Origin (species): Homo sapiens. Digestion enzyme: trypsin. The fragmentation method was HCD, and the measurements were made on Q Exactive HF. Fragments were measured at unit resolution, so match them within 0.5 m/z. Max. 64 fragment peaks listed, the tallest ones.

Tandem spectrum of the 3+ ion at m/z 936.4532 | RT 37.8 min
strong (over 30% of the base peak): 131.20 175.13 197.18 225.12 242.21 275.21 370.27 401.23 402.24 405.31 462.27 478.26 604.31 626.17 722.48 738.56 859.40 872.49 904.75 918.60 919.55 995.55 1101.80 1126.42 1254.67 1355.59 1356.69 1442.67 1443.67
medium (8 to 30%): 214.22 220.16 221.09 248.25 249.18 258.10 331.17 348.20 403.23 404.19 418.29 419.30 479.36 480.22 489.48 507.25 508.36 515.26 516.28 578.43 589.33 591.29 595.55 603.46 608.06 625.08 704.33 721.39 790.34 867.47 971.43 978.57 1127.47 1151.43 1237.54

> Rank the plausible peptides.
LQQHVDKLEHHSTQMQELFSSER
Certainty: almost certain

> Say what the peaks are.
y1 175.13; a2 214.22; b2-NH3 225.12; b2 242.21; b3 370.27; y4 478.26; b4 507.25; b5-NH3 589.33; b6-NH3 704.33; b6 721.39; y6 738.56; y13 2+ 790.34; y7 867.47; y8-NH3 978.57; y8 995.55; y18 2+ 1101.80; y9 1126.42; y9 isotope 1127.47; y19 2+ 1151.43; y10-NH3 1237.54; y10 1254.67; y11 1355.59; y11 isotope 1356.69; y12 1442.67; y12 isotope 1443.67

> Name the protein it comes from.
Kinesin-like protein KIF15 (KIF15, Q9NS87), residues 743 to 765.

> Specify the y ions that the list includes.
y1, y4, y6, y7, y8, y9, y10, y11, y12, y13, y18 and y19.